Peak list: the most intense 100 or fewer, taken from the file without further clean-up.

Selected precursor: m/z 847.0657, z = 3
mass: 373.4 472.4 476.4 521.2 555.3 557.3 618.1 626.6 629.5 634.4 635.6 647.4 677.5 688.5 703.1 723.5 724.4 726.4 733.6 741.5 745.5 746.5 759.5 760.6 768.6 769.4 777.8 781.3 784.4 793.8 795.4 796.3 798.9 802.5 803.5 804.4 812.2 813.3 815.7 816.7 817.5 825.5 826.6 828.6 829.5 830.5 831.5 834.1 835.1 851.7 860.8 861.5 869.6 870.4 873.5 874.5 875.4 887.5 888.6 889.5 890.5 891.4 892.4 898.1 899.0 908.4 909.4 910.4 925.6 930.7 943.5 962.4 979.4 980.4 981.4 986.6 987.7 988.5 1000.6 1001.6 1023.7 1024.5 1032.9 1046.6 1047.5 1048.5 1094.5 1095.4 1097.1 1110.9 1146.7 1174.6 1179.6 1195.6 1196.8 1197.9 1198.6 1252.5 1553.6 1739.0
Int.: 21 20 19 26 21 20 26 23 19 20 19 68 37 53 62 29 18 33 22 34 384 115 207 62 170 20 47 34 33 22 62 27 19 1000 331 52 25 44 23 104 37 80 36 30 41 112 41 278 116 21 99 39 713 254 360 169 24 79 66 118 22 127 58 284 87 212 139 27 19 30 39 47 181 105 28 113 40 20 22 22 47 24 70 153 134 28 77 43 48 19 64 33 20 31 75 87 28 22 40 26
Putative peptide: SQGGASQQGGQPQQQAQQAQVTQAQ (55%)
Neutral mass: 2538.175 Da
Matched peaks: 726.4 b8-H2O, 745.5 y7, 746.5 y7 iso1, 768.6 y14-H2O²⁺, 784.4 b9-NH3, 830.5 a10, 834.1 b17²⁺, 873.5 y8, 874.5 y8 iso1, 898.1 b18²⁺, 986.6 b11, 987.7 b11 iso1, 1001.6 y9, 1739.0 y16

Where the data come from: Organisms in this study: Bathymodiolus thermophilus and Bathymodiolus azoricus. The sample: material: gill tissue. Digestion was done with trypsin. The fragment scans are low resolution (about ±0.5 m/z).